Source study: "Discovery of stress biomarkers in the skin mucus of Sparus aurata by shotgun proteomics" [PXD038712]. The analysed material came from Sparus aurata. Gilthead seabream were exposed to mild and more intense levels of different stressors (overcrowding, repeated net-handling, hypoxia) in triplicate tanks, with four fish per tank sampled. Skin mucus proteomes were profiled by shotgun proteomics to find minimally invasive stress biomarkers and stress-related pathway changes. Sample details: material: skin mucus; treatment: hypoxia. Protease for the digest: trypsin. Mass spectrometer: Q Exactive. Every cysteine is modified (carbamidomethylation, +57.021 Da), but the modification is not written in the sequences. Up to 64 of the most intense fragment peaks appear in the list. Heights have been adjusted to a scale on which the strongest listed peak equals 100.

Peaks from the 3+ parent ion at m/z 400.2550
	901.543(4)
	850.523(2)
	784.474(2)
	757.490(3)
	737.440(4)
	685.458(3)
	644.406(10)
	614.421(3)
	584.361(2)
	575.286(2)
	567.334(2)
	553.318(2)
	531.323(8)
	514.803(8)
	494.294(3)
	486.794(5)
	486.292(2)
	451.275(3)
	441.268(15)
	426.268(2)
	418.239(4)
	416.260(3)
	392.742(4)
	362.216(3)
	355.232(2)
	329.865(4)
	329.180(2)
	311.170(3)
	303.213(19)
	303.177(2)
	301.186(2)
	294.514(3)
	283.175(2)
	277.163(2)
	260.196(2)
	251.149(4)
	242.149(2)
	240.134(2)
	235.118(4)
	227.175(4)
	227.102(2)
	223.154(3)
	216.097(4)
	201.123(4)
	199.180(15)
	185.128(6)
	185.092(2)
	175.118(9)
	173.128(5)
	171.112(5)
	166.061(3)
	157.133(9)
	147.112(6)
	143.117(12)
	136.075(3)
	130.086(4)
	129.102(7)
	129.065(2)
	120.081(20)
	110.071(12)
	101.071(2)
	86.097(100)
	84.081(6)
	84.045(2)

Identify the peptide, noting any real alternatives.
ILAGSLLLDKR
Est. probability: 0.99

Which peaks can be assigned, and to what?
mz,ion
84.081,imm(K-NH3)
86.097,imm(L/I)
101.071,internal AG-CO
129.065,internal AG
157.133,internal LA-CO
173.128,internal SL-CO
175.118,y1
185.128,internal LA
199.180,a2
201.123,internal SL
216.097,internal AGS
227.175,b2
242.149,internal LAG
301.186,y8(3+)
303.213,y2
329.180,internal LAGS
355.232,b4
418.239,y3
451.275,y8(2+)
486.794,y9(2+)
531.323,y4
644.406,y5
757.490,y6
901.543,y8